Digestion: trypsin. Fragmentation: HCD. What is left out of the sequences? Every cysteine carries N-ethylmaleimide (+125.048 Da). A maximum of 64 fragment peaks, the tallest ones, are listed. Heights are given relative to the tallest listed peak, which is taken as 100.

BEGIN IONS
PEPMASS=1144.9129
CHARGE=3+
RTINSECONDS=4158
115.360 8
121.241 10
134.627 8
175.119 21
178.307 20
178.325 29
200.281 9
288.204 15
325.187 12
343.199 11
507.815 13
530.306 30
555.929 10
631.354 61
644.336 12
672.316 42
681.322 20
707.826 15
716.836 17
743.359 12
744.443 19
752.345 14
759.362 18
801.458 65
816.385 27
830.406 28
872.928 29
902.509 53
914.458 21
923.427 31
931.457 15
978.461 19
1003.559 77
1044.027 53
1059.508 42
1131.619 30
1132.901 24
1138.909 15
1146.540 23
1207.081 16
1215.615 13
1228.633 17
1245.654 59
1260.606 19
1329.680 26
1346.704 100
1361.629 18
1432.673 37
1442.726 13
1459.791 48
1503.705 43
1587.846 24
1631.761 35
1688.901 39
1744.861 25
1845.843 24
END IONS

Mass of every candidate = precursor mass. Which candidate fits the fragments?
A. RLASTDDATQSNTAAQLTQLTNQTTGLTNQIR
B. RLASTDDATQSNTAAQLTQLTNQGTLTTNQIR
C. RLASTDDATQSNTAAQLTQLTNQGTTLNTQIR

A. Count of matched b and y ions: 33 for A, 30 for B and 30 for C.

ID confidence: secure
Annotated peaks: y1+ (175.119), y2+ (288.204), y4+ (530.306), y5+ (631.354), y6+ (744.443), y7+ (801.458), y8+ (902.509), y9+ (1003.559), y10+ (1131.619), y11+ (1245.654), y12+ (1346.704), y13+ (1459.791), y14+ (1587.846), y15+ (1688.901), b6+ (644.336), b7+ (759.362), b8+ (830.406), b9+ (931.457), b10+ (1059.508), b11+ (1146.540), b12+ (1260.606), b13+ (1361.629), b13++ (681.322), b14+ (1432.673), b14++ (716.836), b15+ (1503.705), b15++ (752.345), b16+ (1631.761), b16++ (816.385), b17+ (1744.861), b17++ (872.928), b20++ (1044.027), b23++ (1215.615), y11-NH3+ (1228.633), y12-NH3+ (1329.680), b13-H2O++ (672.316), b14-H2O++ (707.826), b15-H2O++ (743.359), b18-H2O++ (914.458), b19-H2O++ (978.461), b23-NH3++ (1207.081), prec-H2O+++ (1138.909), QLT-H2O internal (325.187), QLT internal (343.199)